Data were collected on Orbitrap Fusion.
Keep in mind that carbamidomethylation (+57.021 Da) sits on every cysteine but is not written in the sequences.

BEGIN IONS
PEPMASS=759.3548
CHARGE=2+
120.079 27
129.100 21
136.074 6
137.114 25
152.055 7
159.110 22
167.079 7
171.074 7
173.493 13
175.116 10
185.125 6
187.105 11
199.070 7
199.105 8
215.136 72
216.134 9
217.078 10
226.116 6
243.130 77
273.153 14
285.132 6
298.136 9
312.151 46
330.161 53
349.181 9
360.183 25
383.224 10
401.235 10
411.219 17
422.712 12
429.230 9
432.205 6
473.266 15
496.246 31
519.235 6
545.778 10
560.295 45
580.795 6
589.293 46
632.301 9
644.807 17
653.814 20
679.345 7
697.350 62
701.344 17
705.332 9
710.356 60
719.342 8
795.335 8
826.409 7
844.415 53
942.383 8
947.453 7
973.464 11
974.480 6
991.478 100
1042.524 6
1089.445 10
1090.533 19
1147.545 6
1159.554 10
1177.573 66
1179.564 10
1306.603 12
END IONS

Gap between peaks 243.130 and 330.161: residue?
For a gap of 87.031, the match is serine (S), with residue mass 87.032.

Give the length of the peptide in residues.
The peptide is 13 residues long.

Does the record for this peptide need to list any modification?
Yes, phosphorylation on S12.

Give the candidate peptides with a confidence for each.
#1 LESVFFHSLSGS[+79.9663]K (95%)

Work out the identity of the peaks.
120.079,Imm-F
129.100,y1-H2O+
159.110,internal SV-CO
187.105,internal SV
199.070,internal ES-H2O
215.136,a2+
216.134,y2-H3PO4+
217.078,internal ES
243.130,b2+
273.153,y3-H3PO4+
285.132,internal FH
312.151,b3-H2O+
330.161,b3+
349.181,y7-H3PO4++
360.183,y4-H3PO4+
401.235,a4+
411.219,b4-H2O+
422.712,y8-H3PO4++
429.230,b4+
473.266,y5-H3PO4+
496.246,y9-H3PO4++
519.235,internal FFHS
545.778,y10-H3PO4++
560.295,y6-H3PO4+
589.293,y11-H3PO4++
653.814,y12-H3PO4++
697.350,y7-H3PO4+
705.332,b6-H2O+
710.356,prec-H3PO4++
795.335,y7+
844.415,y8-H3PO4+
942.383,y8+
947.453,b8+
991.478,y9-H3PO4+
1042.524,b9-H2O+
1089.445,y9+
1090.533,y10-H3PO4+
1147.545,b10+
1177.573,y11-H3PO4+
1306.603,y12-H3PO4+

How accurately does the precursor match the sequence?
The theoretical m/z is 759.3554, which gives an error of -0.8 ppm.

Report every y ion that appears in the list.
y7, y8 and y9.

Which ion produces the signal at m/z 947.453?
The peak at m/z 947.453 is b8+: the first 8 residues (LESVFFHS), charge 1+.